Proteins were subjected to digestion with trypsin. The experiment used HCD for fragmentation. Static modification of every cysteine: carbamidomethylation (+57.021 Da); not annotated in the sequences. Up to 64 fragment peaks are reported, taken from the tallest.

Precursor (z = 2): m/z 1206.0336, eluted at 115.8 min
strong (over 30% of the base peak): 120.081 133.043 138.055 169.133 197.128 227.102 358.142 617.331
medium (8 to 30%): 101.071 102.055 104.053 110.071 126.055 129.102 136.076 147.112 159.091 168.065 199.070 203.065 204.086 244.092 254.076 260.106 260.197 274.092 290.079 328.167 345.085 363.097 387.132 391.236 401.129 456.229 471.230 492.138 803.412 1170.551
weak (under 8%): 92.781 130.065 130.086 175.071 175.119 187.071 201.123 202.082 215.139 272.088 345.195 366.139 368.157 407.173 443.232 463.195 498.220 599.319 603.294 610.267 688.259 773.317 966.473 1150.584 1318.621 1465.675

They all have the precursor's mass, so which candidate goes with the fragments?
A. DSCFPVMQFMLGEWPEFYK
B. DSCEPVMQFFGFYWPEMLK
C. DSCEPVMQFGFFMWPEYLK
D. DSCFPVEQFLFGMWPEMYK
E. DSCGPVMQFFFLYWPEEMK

B. Number of matched b and y ions: 3 for A, 10 for B, 7 for C, 3 for D and 3 for E.

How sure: firm
Fragment annotation: 101.071 Q immonium; 102.055 E immonium; 104.053 M immonium; 120.081 F immonium; 129.102 y1-18; 130.086 y1-17; 133.043 C(cam) immonium; 136.076 Y immonium; 147.112 y1; 159.091 W immonium; 175.071 a2; 203.065 b2; 260.197 y2; 328.167 PVM internal; 345.085 b3-18; 358.142 PEM internal; 363.097 b3; 368.157 GFY internal; 387.132 CEP internal; 391.236 y3; 407.173 MQF internal; 456.229 PVMQ internal; 471.230 PEML internal; 492.138 b4; 599.319 y5-18; 603.294 PVMQF internal; 617.331 y5; 688.259 b6; 803.412 y6; 966.473 y7